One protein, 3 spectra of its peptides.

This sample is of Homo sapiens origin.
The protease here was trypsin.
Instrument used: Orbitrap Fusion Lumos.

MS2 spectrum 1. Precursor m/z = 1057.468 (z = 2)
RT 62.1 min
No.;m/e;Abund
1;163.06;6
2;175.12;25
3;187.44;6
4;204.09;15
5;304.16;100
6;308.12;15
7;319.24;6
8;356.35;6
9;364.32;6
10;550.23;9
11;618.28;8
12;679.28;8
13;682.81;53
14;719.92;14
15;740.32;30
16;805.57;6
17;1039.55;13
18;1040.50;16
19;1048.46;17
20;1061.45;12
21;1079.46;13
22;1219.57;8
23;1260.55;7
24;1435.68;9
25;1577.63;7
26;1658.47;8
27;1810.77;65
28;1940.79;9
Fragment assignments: 175.12 [y(1) +R] | 304.16 [y(2) +E] | 550.23 [y(4) +MD] | 1079.46 [y(9)] | 618.28 [y(10)++ +R] | 682.81 [y(11)++ +E] | 740.32 [y(12)++ +D] | 308.12 [b(3) +YGS] | 1435.68 [b(13)] | 1810.77 [b(16) +EMD] | 1061.45 [y(9)-H2O] | 1577.63 [y(13)-NH3] | 1048.46 [precursor-H2O++]
Peptide: YGSIVDDERLSAEEMDER [99%]

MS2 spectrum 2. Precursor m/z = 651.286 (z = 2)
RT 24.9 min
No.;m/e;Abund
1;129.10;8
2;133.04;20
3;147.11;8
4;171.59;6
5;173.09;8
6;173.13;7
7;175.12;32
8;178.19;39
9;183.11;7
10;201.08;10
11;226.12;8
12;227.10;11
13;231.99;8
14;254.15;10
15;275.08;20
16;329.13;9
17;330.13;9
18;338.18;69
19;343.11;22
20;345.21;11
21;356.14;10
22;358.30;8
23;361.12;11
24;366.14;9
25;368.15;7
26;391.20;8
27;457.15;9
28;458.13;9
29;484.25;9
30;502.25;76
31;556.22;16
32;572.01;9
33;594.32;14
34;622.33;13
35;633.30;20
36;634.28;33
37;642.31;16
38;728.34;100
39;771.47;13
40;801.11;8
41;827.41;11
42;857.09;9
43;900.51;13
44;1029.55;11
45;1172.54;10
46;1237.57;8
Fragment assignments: 147.11 [y(1) +K] | 502.25 [y(4) +PEE] | 728.34 [y(6) +PE] | 827.41 [y(7) +V] | 1172.54 [y(10) +AC(+57.02)N] | 201.08 [b(2) +EA] | 361.12 [b(3) +C(+57.02)] | 129.10 [y(1)-H2O] | 484.25 [y(4)-H2O] | 343.11 [b(3)-H2O] | 457.15 [b(4)-H2O] | 458.13 [b(4)-NH3] | 556.22 [b(5)-H2O] | 173.09 [a(2)] | 356.14 [int. EPE] | 133.04 [Imm-C(cam)]
Peptide: EAC(+57.02)NVPEPEEK [99%]

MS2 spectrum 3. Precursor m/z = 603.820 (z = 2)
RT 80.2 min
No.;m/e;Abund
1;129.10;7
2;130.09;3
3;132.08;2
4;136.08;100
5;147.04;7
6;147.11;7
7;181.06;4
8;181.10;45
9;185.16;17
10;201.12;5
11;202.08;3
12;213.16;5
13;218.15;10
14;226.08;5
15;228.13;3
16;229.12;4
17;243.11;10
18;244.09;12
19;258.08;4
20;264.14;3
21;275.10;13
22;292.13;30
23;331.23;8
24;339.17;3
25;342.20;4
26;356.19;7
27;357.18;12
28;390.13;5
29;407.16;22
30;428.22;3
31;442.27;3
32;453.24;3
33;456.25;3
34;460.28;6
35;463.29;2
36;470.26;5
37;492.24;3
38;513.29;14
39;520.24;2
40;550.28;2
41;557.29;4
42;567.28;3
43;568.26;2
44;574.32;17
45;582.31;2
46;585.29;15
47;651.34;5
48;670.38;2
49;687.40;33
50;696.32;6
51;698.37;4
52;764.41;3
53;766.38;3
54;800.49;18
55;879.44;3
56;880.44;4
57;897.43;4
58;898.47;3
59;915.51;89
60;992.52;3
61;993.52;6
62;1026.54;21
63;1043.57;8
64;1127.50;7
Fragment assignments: 147.11 [y(1) +K] | 218.15 [y(2) +A] | 331.23 [y(3) +I] | 460.28 [y(4) +E] | 574.32 [y(5) +N] | 687.40 [y(6) +L] | 800.49 [y(7) +I] | 915.51 [y(8) +D] | 1043.57 [y(9) +Q] | 292.13 [b(2) +YQ] | 407.16 [b(3) +D] | 520.24 [b(4) +I] | 129.10 [y(1)-H2O] | 130.09 [y(1)-NH3] | 201.12 [y(2)-NH3] | 442.27 [y(4)-H2O] | 557.29 [y(5)-NH3] | 670.38 [y(6)-NH3] | 1026.54 [y(9)-NH3] | 513.29 [y(9)-H2O++] | 275.10 [b(2)-NH3] | 390.13 [b(3)-NH3] | 264.14 [a(2)] | 492.24 [a(4)] | 228.13 [int. LN] | 229.12 [int. DI] | 244.09 [int. QD] | 342.20 [int. DIL] | 357.18 [int. QDI] | 428.22 [int. NEIA] | 470.26 [int. QDIL] | 136.08 [Imm-Y]
Peptide: YQDILNEIAK [99%]

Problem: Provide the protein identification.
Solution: Ras GTPase-activating-like protein IQGAP2 (IQGAP2, Q13576).